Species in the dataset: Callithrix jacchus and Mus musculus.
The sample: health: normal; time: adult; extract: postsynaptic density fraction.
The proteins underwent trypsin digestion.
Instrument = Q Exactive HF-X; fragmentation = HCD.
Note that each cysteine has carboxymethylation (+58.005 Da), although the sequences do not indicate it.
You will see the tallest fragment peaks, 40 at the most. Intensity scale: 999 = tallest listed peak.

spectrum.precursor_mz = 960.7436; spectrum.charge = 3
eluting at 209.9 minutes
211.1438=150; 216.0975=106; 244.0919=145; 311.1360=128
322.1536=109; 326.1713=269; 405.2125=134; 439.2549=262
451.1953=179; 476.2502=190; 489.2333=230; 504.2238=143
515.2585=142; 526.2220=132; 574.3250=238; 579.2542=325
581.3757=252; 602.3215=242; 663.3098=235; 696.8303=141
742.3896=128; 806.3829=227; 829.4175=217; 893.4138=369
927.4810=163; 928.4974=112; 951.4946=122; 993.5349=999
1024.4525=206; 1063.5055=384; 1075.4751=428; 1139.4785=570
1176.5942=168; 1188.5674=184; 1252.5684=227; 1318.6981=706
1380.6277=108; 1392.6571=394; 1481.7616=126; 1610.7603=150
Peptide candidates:
* EAQNTCAM[+15.9949]LTTFNEIDMSNIQEM[+15.9949]R (90%)
Monoisotopic mass: 2879.2082 Da
Backbone bonds with an ion: 8 of 23
Protein match: Dihydrolipoyllysine-residue succinyltransferase component of 2-oxoglutarate dehydrogenase complex, mitochondrial (DLST, U3FHE9)
Protein's organism: Callithrix jacchus
Measured neutral mass: 2879.209 Da
Peak annotations:
311.14,b3-H2O
322.15,y2
451.20,y3
515.26,y4-CH4SO
526.22,b5-H2O
579.25,y4
806.38,y6
829.42,y7-CH4SO
893.41,y7
1024.45,y8
1075.48,y9-CH4SO
1139.48,y9
1188.57,y10-CH4SO
1252.57,y10